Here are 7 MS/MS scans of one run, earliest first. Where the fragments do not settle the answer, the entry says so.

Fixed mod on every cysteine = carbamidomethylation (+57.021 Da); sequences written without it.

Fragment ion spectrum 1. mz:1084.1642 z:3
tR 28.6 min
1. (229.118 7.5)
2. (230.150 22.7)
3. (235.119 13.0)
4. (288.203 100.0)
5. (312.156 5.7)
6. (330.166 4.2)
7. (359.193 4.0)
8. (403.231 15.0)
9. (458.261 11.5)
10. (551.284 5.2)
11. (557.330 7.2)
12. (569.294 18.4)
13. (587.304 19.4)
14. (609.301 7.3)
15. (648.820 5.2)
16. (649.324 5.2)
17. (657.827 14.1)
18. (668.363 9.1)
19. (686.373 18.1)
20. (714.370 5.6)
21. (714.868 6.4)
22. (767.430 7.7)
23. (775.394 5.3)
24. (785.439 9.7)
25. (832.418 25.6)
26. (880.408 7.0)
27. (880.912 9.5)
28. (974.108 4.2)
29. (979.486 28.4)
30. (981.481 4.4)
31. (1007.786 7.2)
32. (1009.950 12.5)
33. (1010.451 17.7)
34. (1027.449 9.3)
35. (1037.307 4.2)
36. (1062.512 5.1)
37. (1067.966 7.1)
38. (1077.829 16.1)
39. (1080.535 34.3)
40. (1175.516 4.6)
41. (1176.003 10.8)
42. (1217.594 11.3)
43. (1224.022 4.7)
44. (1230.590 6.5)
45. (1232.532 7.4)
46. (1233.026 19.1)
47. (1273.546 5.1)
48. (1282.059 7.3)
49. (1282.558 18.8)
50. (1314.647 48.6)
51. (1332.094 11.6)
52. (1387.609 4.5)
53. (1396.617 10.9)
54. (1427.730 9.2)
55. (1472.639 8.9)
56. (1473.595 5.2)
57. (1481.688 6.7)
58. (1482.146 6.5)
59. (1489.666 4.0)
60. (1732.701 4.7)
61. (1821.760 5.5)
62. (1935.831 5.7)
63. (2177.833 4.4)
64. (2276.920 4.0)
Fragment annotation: 288.20 is y2, 403.23 is y3, 775.39 is y7, 832.42 is y8, 979.49 is y9, 1080.54 is y10, 1217.59 is y11, 609.30 is y11(2+), 1314.65 is y12, 657.83 is y12(2+), 1427.73 is y13, 714.37 is y13(2+), 880.41 is y16(2+), 1009.95 is y19(2+), 1232.53 is y23(2+), 1282.06 is y24(2+), 229.12 is b2, 330.17 is b3, 458.26 is b4, 587.30 is b5, 686.37 is b6, 785.44 is b7, 1230.59 is b11, 1489.67 is b14, 1821.76 is b17, 648.82 is y12-H2O(2+), 1273.55 is y24-NH3(2+), 1387.61 is y26-NH3(2+), 312.16 is b3-H2O, 569.29 is b5-H2O, 668.36 is b6-H2O, 767.43 is b7-H2O, 1472.64 is b14-NH3, 1077.83 is prec-NH3(3+), 230.15 is int. TK, 235.12 is int. PH, 359.19 is int. TKE, 649.32 is y12-H2O(2+)+i, 714.87 is y13(2+)+i, 880.91 is y16(2+)+i, 1010.45 is y19(2+)+i, 1233.03 is y23(2+)+i, 1282.56 is y24(2+)+i
Peptide: EVTKEVVNSEDGSDCGDLPHTFGGSLDDIR at M+2
Conf.: 0.98

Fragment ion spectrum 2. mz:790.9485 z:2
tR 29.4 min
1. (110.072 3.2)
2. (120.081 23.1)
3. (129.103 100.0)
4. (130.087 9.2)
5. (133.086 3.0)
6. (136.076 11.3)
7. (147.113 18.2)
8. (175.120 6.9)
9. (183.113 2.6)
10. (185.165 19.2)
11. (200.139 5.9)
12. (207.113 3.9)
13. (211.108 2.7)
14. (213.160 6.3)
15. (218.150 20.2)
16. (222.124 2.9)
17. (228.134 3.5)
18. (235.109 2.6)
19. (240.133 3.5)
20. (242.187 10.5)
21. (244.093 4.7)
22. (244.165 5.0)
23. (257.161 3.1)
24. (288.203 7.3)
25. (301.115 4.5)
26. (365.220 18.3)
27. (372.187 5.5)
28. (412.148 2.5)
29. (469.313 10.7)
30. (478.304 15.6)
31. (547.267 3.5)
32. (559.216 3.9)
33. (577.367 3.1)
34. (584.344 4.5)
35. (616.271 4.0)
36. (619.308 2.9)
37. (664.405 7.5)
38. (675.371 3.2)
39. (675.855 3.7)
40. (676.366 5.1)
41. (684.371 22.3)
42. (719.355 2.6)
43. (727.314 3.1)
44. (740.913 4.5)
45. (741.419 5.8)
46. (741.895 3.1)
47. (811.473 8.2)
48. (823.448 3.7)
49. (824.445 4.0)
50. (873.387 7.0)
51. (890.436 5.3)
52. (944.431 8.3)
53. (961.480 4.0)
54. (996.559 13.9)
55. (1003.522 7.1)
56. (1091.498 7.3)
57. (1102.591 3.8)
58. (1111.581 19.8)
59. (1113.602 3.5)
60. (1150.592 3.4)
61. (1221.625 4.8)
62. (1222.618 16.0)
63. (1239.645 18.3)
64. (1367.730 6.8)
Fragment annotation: 147.11 is y1, 218.15 is y2, 365.22 is y3, 478.30 is y4, 577.37 is y5, 664.41 is y6, 811.47 is y7, 996.56 is y9, 1111.58 is y10, 1239.65 is y11, 1367.73 is y12, 684.37 is y12(2+), 740.91 is y13(2+), 213.16 is b2, 469.31 is b4, 584.34 is b5, 1003.52 is b9, 1102.59 is b10, 129.10 is y1-H2O, 130.09 is y1-NH3, 200.14 is y2-H2O, 1221.63 is y11-H2O, 1222.62 is y11-NH3, 675.37 is y12-H2O(2+), 675.86 is y12-NH3(2+), 185.17 is a2, 207.11 is int. FS-CO, 235.11 is int. FS, 242.19 is int. LK, 244.09 is int. QD, 257.16 is int. KQ, 301.12 is int. QDG, 372.19 is int. KQD, 120.08 is immonium F, 741.42 is y13(2+)+i
Peptide: VLKQDGQFSVLFAK at M+1
Conf.: 0.99

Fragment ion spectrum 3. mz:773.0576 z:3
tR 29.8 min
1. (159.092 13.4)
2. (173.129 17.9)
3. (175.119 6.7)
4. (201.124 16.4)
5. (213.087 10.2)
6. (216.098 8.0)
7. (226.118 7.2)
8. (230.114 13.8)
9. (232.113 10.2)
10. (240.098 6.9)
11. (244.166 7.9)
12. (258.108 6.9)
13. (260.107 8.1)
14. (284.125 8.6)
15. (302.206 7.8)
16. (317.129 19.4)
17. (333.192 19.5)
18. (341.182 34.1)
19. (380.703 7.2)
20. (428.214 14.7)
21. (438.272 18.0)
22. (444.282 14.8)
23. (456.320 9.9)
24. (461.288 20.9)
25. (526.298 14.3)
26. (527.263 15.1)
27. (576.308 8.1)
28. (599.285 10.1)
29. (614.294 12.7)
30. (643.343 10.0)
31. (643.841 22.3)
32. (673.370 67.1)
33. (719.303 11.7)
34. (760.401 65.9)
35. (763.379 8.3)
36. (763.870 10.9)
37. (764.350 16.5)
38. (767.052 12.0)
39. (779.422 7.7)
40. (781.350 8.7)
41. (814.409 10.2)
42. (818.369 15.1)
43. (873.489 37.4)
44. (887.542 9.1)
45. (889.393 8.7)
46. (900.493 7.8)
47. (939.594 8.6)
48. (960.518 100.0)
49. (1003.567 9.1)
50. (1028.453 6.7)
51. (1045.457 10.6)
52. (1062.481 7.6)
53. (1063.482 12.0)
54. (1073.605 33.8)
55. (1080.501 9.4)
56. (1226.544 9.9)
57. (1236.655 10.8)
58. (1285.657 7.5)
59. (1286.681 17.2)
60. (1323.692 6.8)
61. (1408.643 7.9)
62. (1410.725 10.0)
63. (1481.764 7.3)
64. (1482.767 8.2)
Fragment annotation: 333.19 is y2, 461.29 is y3, 576.31 is y4, 673.37 is y5, 760.40 is y6, 380.70 is y6(2+), 873.49 is y7, 960.52 is y8, 1073.61 is y9, 1236.66 is y10, 1323.69 is y11, 1410.73 is y12, 1481.76 is y13, 216.10 is b2, 1080.50 is b10, 719.30 is b6-NH3, 818.37 is b7-NH3, 889.39 is b8-NH3, 1062.48 is b10-H2O, 1063.48 is b10-NH3, 1226.54 is b11-NH3, 767.05 is prec-NH3(3+), 173.13 is int. LS-CO, 201.12 is int. LS, 213.09 is int. PD, 341.18 is int. PDK, 428.21 is int. SPDK, 527.26 is int. PDKW, 159.09 is immonium W, 1482.77 is y13+i
Peptide: QSNN(deam)KYVASSYLSLSPDKWK at M+1
Conf.: 0.50
Alternatives: QSN(deam)NKYVASSYLSLSPDKWK at M+1 (0.40)

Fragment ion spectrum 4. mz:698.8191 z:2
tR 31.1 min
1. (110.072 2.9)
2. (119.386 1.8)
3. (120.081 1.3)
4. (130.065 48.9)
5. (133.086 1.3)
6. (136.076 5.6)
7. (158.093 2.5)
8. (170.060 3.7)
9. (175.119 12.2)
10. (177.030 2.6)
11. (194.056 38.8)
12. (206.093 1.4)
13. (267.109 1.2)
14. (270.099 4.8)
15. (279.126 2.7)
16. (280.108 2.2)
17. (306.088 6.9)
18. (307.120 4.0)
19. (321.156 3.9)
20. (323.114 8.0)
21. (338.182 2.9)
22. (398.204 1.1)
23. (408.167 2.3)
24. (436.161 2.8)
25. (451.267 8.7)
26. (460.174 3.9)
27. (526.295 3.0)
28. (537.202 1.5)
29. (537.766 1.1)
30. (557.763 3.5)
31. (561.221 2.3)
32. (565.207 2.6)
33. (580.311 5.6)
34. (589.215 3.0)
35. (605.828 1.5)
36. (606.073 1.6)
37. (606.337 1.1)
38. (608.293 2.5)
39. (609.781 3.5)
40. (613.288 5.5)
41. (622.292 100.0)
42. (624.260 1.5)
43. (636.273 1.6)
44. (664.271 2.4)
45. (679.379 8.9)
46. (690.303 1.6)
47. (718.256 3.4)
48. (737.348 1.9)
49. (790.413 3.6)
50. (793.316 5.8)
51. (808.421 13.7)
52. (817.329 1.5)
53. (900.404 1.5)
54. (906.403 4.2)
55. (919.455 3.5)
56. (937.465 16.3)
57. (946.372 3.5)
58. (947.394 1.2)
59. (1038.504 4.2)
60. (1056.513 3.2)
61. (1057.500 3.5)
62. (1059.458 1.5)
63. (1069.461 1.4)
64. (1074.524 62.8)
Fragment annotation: no ion series assigned
Peptide: unidentified

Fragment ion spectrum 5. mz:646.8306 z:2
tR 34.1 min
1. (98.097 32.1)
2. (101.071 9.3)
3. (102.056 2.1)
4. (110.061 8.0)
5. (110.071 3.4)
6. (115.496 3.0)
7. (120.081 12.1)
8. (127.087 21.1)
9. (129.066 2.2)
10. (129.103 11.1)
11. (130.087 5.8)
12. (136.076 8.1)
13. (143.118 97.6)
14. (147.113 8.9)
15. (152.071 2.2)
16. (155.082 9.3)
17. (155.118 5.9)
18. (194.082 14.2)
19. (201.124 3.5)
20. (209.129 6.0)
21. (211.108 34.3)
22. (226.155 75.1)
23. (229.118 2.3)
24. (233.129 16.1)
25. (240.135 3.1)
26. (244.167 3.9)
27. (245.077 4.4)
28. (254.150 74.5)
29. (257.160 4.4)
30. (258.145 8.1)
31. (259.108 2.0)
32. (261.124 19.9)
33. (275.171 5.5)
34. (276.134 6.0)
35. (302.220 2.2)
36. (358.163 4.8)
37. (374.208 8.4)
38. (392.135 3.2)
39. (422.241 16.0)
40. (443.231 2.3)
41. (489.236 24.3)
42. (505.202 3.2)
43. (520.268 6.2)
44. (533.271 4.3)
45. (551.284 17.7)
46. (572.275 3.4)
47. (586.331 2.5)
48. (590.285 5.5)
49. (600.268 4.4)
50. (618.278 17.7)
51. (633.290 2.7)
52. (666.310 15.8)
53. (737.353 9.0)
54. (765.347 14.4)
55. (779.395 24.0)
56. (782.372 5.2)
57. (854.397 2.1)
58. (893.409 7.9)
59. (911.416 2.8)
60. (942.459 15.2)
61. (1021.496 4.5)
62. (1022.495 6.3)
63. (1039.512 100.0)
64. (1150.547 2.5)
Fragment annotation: 147.11 is y1, 275.17 is y2, 422.24 is y3, 551.28 is y4, 666.31 is y5, 779.40 is y6, 942.46 is y7, 1039.51 is y8, 254.15 is b2, 129.10 is y1-H2O, 130.09 is y1-NH3, 257.16 is y2-H2O, 258.15 is y2-NH3, 533.27 is y4-H2O, 1021.50 is y8-H2O, 1150.55 is y9-NH3, 854.40 is b7-NH3, 98.10 is a1, 226.16 is a2, 201.12 is int. LD-CO, 229.12 is int. LD, 233.13 is int. PY-CO, 245.08 is int. DE, 261.12 is int. PY, 276.13 is int. FQ, 358.16 is int. LDE, 374.21 is int. PYL, 489.24 is int. PYLD, 618.28 is int. PYLDE, 765.35 is int. PYLDEF, 101.07 is immonium Q, 102.06 is immonium E, 120.08 is immonium F, 136.08 is immonium Y
Peptide: (+26)-VQPYLDEFQK
Conf.: 0.85

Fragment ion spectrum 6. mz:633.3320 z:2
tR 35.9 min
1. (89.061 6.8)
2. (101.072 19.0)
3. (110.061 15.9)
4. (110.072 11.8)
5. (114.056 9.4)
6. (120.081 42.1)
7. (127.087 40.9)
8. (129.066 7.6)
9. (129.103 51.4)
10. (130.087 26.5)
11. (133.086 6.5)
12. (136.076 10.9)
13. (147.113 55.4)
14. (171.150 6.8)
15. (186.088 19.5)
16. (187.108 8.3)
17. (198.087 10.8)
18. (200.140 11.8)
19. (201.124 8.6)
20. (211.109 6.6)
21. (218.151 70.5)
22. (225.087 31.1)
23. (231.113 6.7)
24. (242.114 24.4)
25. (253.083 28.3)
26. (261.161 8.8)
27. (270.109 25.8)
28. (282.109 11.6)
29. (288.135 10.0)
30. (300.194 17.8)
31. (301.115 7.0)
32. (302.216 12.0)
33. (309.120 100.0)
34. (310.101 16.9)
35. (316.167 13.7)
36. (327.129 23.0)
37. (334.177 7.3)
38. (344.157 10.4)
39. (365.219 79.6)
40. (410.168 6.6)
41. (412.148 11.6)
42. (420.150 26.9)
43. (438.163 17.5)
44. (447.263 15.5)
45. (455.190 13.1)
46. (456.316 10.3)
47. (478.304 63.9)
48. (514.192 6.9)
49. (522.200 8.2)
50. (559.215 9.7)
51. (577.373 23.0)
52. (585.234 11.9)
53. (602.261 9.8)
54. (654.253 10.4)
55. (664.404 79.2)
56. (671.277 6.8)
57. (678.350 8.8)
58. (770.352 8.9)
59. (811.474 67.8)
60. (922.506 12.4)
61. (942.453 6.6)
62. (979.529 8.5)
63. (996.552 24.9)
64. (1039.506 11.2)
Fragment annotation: 147.11 is y1, 218.15 is y2, 365.22 is y3, 478.30 is y4, 577.37 is y5, 664.40 is y6, 811.47 is y7, 996.55 is y9, 270.11 is b2, 327.13 is b3, 455.19 is b4, 602.26 is b5, 129.10 is y1-H2O, 130.09 is y1-NH3, 200.14 is y2-H2O, 201.12 is y2-NH3, 922.51 is y8-NH3, 979.53 is y9-NH3, 253.08 is b2-NH3, 309.12 is b3-H2O, 310.10 is b3-NH3, 438.16 is b4-NH3, 585.23 is b5-NH3, 671.28 is b6-H2O, 770.35 is b7-H2O, 127.09 is a1, 242.11 is a2, 186.09 is int. GQ, 187.11 is int. SV, 261.16 is int. LF, 300.19 is int. SVL, 301.12 is int. DGQ, 316.17 is int. FSV-H2O, 334.18 is int. FSV, 447.26 is int. FSVL, 101.07 is immonium Q, 120.08 is immonium F
Peptide: (+26)-QDGQFSVLFAK
Conf.: 0.65

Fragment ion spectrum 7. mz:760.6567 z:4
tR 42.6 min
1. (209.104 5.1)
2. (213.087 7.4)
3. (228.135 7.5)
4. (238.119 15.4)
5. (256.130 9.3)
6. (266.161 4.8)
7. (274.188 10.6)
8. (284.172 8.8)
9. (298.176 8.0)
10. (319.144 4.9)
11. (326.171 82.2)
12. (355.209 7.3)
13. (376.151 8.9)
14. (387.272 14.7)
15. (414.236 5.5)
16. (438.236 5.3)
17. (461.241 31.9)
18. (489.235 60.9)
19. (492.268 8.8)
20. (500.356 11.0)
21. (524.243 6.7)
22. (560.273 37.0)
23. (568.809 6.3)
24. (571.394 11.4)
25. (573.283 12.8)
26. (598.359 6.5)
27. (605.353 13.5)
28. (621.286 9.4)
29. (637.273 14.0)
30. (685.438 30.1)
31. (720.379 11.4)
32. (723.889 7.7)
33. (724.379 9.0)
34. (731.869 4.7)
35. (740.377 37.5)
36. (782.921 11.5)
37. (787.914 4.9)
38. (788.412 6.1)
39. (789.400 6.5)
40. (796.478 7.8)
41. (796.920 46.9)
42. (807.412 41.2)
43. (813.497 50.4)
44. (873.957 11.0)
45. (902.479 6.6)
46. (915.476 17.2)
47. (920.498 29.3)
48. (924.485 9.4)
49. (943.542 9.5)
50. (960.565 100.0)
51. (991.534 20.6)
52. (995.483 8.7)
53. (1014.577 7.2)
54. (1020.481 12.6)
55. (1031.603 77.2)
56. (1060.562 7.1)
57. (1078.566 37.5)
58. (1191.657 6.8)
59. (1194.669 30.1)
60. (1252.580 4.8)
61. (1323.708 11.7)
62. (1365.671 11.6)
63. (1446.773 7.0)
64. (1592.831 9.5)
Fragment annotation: no ion series assigned
Peptide: unknown

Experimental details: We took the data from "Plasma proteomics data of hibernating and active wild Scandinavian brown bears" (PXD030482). Sample species: Ursus arctos arctos. Conditions of this sample: material: blood plasma (EDTA); extract: 50K MWCO filter permeate. The digest was prepared with trypsin. Fragment spectra were generated by HCD and measured on Q Exactive HF.